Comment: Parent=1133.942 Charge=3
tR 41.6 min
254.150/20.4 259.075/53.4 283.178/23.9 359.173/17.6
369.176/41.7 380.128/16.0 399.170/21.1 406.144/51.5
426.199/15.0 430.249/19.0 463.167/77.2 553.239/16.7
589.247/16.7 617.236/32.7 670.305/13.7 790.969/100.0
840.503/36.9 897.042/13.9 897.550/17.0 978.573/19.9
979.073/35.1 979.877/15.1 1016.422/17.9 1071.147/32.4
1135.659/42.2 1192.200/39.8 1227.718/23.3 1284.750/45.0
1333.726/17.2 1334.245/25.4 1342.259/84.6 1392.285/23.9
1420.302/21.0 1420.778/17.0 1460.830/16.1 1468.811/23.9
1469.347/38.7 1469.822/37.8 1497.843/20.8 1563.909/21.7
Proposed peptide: QMFGPGVDNAIEK(+57.02)YLVPSRELLAVLQLWR
Est. probability: 40%
Neutral mass: 3398.804 Da
Labelled peaks: 254.150: int PGV, 359.173: int FGPG, 369.176: int PGVD, 790.969: y13++, 840.503: y14++, 897.042: y15++, 897.550: y15++ iso1, 978.573: y16++, 979.073: y16++ iso1, 1071.147: y17++, 1135.659: y18++, 1192.200: y19++, 1227.718: y20++, 1284.750: y21++, 1333.726: y22-NH3++, 1342.259: y22++, 1420.302: y24++, 1468.811: y25++, 1563.909: y13-NH3

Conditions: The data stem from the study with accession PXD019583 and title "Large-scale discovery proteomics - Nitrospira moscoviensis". Organism of origin: Nitrospira moscoviensis. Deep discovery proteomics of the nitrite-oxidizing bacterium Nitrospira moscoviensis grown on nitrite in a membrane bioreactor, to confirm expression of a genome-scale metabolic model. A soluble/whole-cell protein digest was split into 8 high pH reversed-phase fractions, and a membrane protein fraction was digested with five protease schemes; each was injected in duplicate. Recorded for this sample: strain: M-1; genome: NZ_CP011801.1; material: cells; medium: NOB mineral salts medium with nitrite; setting: membrane bioreactor, steady state; extract: membrane protein fraction (DDM solubilised). Protein digestion was performed with trypsin. Which instrument? Q Exactive.